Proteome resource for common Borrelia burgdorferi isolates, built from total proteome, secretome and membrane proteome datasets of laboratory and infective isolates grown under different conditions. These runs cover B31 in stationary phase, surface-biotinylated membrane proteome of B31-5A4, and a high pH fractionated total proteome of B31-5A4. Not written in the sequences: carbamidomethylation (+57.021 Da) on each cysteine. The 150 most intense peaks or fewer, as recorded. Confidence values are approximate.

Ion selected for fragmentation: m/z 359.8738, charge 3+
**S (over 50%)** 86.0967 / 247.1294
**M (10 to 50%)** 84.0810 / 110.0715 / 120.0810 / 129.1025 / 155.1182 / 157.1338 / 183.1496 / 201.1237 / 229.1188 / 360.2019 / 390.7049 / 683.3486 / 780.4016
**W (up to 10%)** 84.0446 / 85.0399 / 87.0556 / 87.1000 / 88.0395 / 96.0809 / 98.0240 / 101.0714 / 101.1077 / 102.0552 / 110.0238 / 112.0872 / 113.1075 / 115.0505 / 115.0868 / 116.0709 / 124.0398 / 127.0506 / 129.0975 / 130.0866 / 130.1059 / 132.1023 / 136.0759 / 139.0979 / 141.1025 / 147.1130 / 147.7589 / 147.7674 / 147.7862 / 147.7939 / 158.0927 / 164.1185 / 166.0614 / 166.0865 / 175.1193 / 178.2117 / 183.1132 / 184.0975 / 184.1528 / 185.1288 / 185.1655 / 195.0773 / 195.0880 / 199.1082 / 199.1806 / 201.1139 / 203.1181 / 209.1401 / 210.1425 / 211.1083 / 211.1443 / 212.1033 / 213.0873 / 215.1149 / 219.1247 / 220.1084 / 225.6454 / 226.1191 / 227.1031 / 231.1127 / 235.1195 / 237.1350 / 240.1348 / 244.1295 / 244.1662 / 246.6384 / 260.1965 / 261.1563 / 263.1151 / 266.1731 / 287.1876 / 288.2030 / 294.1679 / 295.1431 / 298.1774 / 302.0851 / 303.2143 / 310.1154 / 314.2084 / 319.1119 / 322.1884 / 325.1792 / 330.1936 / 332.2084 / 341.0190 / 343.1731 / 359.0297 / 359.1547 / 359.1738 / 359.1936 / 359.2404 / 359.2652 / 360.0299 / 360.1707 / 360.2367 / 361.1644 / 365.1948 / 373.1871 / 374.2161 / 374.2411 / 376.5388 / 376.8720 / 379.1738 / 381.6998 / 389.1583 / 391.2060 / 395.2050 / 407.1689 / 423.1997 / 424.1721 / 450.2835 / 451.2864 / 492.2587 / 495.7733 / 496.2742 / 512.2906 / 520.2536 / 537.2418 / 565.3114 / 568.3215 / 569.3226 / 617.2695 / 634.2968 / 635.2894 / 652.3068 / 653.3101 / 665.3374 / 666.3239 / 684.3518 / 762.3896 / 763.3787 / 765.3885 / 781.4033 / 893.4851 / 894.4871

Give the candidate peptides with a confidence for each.
#1 AILPKNLT(ph)K - 0.99

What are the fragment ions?
mz,ion
84.0810,Imm-K-NH3
86.0967,Imm-L/I
87.0556,Imm-N
87.1000,Imm-L/I M+1
101.1077,Imm-K
129.1025,y1-H2O+
130.0866,y1-NH3+
130.1059,y1-H2O+ M+1
147.1130,y1+
157.1338,a2+
185.1288,b2+
212.1033,y3-H2O++
310.1154,y2-H2O+
381.6998,y6-H2O++
390.7049,y6++
391.2060,y6++ M+1
423.1997,y3-H2O+
537.2418,y4-H2O+
634.2968,int PKNLT(ph)
635.2894,int PKNLT(ph) M+1
665.3374,y5-H2O+
666.3239,y5-NH3+
683.3486,y5+
684.3518,y5+ M+1
762.3896,y6-H2O+
763.3787,y6-NH3+
780.4016,y6+
781.4033,y6+ M+1
893.4851,y7+
894.4871,y7+ M+1

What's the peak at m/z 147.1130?
m/z 147.1130 is assigned as y1+, that is, the last residue (K), charge 1+.

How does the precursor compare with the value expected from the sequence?
Theory gives m/z 359.8738; the error is then +0.1 ppm.

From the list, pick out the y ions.
y1, y5, y6 and y7.